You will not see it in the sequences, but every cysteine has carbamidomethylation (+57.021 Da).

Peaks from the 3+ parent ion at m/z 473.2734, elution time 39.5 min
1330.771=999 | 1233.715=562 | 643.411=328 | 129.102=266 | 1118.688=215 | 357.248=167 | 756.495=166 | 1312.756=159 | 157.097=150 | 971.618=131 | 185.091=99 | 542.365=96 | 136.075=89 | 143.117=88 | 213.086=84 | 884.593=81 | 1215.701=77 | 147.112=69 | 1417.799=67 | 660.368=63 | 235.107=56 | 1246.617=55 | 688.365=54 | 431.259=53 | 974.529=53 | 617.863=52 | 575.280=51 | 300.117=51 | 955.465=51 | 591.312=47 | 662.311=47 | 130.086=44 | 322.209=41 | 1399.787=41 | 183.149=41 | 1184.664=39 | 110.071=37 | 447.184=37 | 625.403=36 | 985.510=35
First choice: SPDFSKITGKPIK, 0.99
Error: +0.5 ppm | Order taken from the database: G9-K10, P11-I12
Fragment assignments: 147.11 = y1, 357.25 = y3, 542.37 = y5, 643.41 = y6, 322.21 = y6++, 756.50 = y7, 884.59 = y8, 971.62 = y9, 1118.69 = y10, 1233.72 = y11, 1330.77 = y12, 185.09 = b2, 300.12 = b3, 447.18 = b4, 662.31 = b6, 129.10 = y1-H2O, 130.09 = y1-NH3, 625.40 = y6-H2O, 1215.70 = y11-H2O, 1312.76 = y12-H2O, 157.10 = a2, 1417.80 = precursor, 213.09 = internal PD, 235.11 = internal FS, 575.28 = internal PDFSK, 688.37 = internal PDFSKI

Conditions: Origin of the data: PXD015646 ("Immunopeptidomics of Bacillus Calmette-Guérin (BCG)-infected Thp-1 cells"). Recorded for this sample: organism: Homo sapiens infected with Mycobacterium bovis BCG; strain: THP-1; material: macrophage-like cells (PMA-differentiated); treatment: infection with BCG-GFP; extract: HLA class I-bound peptides (W6/32 immunoprecipitation); fraction: pooled odd HPLC fractions. There was no protease digestion in this experiment. Data acquired on Orbitrap Fusion Lumos.